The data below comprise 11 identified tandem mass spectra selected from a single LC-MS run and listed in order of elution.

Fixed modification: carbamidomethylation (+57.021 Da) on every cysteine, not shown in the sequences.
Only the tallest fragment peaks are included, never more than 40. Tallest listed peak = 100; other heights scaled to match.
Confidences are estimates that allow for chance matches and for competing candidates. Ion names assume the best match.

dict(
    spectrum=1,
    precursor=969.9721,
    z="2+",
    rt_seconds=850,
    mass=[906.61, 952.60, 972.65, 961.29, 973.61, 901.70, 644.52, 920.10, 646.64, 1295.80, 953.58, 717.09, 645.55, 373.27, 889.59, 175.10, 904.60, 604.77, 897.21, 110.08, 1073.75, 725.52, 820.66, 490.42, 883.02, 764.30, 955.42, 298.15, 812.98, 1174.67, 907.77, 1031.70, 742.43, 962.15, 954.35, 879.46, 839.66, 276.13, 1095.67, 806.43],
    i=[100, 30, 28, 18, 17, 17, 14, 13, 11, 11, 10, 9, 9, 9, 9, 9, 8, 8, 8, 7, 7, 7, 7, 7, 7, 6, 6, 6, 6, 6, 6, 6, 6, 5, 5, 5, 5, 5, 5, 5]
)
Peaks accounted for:
175.10: y1 or a2
298.15: b3-H2O
490.42: b5
646.64: b7-H2O
725.52: y14++
883.02: b18++
961.29: precursor-H2O++
972.65: y9
973.61: y9 13C
1073.75: y10
1174.67: y11
Best match: TTLSSSSTTTPGGNQDTKR, 90%
Modified residues: none | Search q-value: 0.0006

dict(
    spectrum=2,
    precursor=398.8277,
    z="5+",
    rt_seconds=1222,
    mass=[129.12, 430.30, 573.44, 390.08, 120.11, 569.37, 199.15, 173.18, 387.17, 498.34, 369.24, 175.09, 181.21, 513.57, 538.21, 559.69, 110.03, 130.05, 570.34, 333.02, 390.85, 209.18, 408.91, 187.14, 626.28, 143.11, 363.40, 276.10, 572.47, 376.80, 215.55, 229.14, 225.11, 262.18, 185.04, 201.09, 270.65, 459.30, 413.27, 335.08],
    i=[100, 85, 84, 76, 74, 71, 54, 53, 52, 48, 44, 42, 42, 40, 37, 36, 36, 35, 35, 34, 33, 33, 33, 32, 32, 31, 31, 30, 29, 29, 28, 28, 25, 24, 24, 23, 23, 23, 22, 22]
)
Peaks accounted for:
110.03: immonium H
175.09: y1
187.14: a2
201.09: b4++
215.55: y4++
262.18: y2
333.02: y3
413.27: y4-NH3
430.30: y4
513.57: y10++
538.21: b5
Best match: LTVSHEAVKPAEAVKPASR, 99%
Modified residues: none | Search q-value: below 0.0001

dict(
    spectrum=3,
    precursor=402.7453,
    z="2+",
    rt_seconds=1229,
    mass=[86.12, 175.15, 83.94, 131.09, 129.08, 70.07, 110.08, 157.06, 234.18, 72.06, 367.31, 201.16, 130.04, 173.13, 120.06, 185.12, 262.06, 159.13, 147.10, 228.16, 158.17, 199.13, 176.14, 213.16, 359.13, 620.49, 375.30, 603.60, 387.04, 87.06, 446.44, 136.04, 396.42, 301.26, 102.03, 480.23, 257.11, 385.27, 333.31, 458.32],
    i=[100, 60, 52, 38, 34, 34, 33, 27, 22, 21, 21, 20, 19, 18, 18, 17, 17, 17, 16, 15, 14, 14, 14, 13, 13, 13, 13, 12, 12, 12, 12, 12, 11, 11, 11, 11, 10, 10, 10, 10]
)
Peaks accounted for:
72.06: immonium V
86.12: immonium L/I
129.08: y1-H2O
131.09: a2
147.10: y1
159.13: b2
228.16: b3-H2O
234.18: y2
333.31: y3
359.13: b4
446.44: y4
Best match: SASLLVSK, 98%
Modified residues: none | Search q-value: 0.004

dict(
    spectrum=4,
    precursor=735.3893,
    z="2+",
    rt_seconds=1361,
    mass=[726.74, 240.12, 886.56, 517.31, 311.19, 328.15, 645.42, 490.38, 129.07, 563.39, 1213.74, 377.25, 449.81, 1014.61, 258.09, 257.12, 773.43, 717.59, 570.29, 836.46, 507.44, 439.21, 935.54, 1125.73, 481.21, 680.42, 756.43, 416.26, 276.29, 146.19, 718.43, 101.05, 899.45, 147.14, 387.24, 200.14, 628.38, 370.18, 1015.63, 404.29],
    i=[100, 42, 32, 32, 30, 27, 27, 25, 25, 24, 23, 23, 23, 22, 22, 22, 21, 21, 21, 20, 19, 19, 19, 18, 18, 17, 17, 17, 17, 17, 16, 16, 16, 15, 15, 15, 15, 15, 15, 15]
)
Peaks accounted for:
101.05: a1
129.07: y1-H2O
147.14: y1
240.12: b2-NH3
257.12: b2
258.09: y2-H2O
276.29: y2
311.19: b3-NH3
328.15: b3
387.24: y3-NH3 or y6++
404.29: y3
439.21: b4-NH3
517.31: y4
628.38: y5-NH3
645.42: y5
680.42: b6-NH3
726.74: precursor-H2O++
756.43: y6-NH3
773.43: y6
886.56: y7
935.54: b8-H2O
1014.61: y8
1015.63: y8 13C
1213.74: y10
Best match: QQAQQLQQLQEK, 99%
Modified residues: none | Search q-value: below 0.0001

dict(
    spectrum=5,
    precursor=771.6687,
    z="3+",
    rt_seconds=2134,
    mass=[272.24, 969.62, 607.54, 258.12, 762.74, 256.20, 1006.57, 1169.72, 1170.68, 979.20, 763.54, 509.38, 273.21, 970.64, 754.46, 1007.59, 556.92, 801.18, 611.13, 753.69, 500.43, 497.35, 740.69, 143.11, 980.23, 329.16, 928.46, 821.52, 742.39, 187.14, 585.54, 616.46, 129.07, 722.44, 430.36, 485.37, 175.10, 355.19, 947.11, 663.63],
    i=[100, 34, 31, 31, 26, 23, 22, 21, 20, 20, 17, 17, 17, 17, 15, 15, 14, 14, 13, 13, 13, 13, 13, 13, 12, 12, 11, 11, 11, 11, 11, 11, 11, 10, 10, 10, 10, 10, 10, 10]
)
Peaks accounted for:
143.11: b2
175.10: y1
258.12: b3
272.24: y2
329.16: a4
485.37: b6
607.54: y10++
801.18: y14++
979.20: y18++
Best match: AADVGADLSGKNEYGM(ox)SEDDPR, 90%
Modified residues: oxidation on M16 | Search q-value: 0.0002

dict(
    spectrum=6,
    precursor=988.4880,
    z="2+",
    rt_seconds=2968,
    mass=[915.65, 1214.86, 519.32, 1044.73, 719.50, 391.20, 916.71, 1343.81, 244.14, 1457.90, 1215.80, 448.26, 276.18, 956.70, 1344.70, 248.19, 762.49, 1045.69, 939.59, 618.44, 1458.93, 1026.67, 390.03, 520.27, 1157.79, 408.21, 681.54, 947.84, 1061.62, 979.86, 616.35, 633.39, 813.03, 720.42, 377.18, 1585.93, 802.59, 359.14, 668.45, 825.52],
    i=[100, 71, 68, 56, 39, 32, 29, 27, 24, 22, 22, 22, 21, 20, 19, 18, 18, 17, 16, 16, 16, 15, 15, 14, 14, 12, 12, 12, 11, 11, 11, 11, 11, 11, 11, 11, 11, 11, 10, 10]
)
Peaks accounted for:
244.14: b3
248.19: y2
359.14: y3-H2O
377.18: y3
391.20: b4
448.26: y4
519.32: y5 or b5
616.35: b6-NH3
618.44: y6
633.39: b6
719.50: y7
720.42: y7 13C
762.49: b7
802.59: b8-NH3
915.65: y9
979.86: precursor-H2O++
1026.67: y10-H2O
1044.73: y10
1045.69: y10 13C
1061.62: b10
1157.79: y11
1214.86: y12
1215.80: y12 13C
1343.81: y13
1344.70: y13 13C
1457.90: y14 or b14
1585.93: y15
Best match: SGVM(ox)QNEGIEPVTVAAETK, 99%
Modified residues: oxidation on M4 | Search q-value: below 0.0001

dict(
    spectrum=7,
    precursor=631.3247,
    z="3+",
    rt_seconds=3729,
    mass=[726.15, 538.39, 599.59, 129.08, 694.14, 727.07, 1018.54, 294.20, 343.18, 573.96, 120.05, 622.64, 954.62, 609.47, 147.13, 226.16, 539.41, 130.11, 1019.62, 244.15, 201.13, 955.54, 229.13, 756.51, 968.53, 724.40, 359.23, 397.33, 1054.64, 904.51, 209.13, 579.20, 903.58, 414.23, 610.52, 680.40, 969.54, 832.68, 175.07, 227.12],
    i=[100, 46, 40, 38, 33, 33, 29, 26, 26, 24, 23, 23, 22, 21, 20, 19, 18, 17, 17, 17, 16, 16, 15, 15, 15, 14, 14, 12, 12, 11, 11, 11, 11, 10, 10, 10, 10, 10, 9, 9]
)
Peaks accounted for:
120.05: immonium F
175.07: y1
201.13: a2
229.13: b2
343.18: b3
680.40: y6
726.15: y13++
832.68: y15++
1054.64: y9
Best match: VENVPSLVVM(ox)KGDDAFR, 99%
Modified residues: oxidation on M10 | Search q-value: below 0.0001

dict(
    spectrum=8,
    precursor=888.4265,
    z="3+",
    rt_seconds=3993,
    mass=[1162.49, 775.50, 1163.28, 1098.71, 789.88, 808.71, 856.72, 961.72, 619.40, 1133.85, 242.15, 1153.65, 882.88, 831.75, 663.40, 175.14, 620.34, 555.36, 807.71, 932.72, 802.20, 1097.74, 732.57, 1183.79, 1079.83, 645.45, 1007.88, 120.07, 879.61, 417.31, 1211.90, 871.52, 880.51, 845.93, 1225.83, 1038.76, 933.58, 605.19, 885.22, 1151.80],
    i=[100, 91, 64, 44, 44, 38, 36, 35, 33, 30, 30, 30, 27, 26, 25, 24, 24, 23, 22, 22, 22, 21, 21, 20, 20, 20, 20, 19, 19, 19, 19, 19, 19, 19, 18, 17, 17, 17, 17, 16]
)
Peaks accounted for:
175.14: y1
242.15: b3
417.31: y3
645.45: y5
831.75: y6
845.93: y22+++
879.61: b10
882.88: precursor-H2O+++
961.72: y15++
1097.74: y8
1133.85: y19++
1162.49: y20++
1211.90: y21++
1225.83: y9
Best match: AGLVGGGTEHACNLTQHEWLDLER, 99%
Modified residues: only the fixed ones | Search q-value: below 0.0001

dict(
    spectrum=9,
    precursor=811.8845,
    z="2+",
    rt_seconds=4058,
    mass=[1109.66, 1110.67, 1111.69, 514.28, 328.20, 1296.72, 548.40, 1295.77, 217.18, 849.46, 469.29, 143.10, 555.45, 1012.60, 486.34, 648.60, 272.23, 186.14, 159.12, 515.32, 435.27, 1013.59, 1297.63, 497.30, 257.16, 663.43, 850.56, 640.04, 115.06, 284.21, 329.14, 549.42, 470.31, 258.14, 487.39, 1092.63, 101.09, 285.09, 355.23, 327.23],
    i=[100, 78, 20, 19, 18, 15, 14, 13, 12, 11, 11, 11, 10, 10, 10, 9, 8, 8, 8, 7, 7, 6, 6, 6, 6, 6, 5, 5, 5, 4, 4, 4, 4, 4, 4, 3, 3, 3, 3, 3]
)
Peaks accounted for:
115.06: a2
143.10: b2
159.12: immonium W
272.23: y2
328.20: b4
435.27: y3
486.34: a5
497.30: b5-NH3
514.28: b5
515.32: b5 13C
548.40: y4
549.42: y4 13C
555.45: y9++
648.60: y10++
663.43: y5
849.46: y7
850.56: y7 13C
1012.60: y8
1013.59: y8 13C
1092.63: y9-NH3
1109.66: y9
1110.67: y9 13C
1295.77: y10
Best match: AAGQWPYGEDIYPR, 99%
Modified residues: none | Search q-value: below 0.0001

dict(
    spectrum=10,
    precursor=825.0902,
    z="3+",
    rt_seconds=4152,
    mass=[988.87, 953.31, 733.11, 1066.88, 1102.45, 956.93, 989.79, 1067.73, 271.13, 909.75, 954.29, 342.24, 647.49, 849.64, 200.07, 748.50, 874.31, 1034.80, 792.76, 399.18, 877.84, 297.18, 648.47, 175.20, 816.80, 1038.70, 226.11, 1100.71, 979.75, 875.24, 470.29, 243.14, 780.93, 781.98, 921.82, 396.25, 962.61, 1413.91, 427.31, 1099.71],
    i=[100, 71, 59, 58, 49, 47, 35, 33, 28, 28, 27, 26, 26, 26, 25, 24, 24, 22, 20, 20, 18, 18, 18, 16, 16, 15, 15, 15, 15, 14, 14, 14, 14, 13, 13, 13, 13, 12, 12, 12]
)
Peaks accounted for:
175.20: y1
200.07: b3
243.14: a4
271.13: b4
342.24: b5
399.18: b6
470.29: a7
647.49: y5
748.50: y6
780.93: y13++
849.64: y7
874.31: y15++
909.75: y16++
953.31: y17++
962.61: y8 or b21++
979.75: y18-H2O++
988.87: y18++
1066.88: y20++
1099.71: y9
1102.45: y21++
1413.91: y12
Best match: GAAAAGVASAVSM(ox)GQEHLTTPYVLR, 99%
Modified residues: oxidation on M13 | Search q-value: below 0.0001

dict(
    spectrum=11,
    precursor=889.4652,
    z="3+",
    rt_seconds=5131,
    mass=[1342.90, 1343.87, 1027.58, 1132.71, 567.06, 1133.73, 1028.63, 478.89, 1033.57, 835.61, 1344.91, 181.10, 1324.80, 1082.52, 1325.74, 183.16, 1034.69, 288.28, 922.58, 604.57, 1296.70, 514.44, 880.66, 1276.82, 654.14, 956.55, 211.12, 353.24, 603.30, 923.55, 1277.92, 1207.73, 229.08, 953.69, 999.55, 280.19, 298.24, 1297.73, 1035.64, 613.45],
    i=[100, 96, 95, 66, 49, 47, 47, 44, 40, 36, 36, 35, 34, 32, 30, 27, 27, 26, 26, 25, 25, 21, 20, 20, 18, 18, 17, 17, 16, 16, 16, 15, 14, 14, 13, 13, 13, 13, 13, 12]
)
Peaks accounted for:
288.28: y2
478.89: b10++
514.44: b11++
567.06: y10++
604.57: b13-H2O++
613.45: b13++
654.14: b14-H2O++
835.61: y7
922.58: y8
923.55: y8 13C
956.55: b10
1027.58: b11
1028.63: b11 13C
1035.64: y9
1132.71: y10
1133.73: y10 13C
1324.80: b14
1325.74: b14 13C
1342.90: y12
1343.87: y12 13C
Best match: RPDAETTGAGAPTVPLPLSPTSFDLR, 90%
Modified residues: none | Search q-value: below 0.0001

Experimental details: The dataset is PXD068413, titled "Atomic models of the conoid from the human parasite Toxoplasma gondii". Sample origin: Toxoplasma gondii. The digesting enzyme was trypsin. The measurements were made on Orbitrap Eclipse. Expect fragment mass errors of up to 0.5 m/z.